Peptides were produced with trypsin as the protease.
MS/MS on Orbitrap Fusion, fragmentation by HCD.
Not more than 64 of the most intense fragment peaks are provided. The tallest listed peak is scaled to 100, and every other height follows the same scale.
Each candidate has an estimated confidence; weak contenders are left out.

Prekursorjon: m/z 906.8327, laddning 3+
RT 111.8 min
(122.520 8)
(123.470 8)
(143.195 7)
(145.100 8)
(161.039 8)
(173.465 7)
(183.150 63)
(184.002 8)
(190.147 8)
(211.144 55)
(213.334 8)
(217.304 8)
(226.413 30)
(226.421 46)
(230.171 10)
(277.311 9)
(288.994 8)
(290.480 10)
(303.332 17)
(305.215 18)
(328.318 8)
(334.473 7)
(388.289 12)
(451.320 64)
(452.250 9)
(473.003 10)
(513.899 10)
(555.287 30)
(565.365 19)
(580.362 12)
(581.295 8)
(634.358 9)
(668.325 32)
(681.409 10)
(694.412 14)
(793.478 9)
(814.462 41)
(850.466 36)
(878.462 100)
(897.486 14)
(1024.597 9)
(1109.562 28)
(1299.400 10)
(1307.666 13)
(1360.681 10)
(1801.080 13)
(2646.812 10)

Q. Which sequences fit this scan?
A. (+304.21)-M(+15.99)ESPIPILPLPTPDSETEK(+304.21) (very strong)

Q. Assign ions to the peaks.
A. 305.215 tag ion, 451.320 y1, 452.250 b1, 555.287 y7 2+, 580.362 y2, 581.295 b2, 668.325 b3, 681.409 y3, 814.462 b5-CH4SO, 850.466 a5, 878.462 b5, 897.486 y5, 1024.597 b7-CH4SO, 1109.562 y7, 1307.666 y9

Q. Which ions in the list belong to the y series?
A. y1, y2, y3, y5, y7 and y9.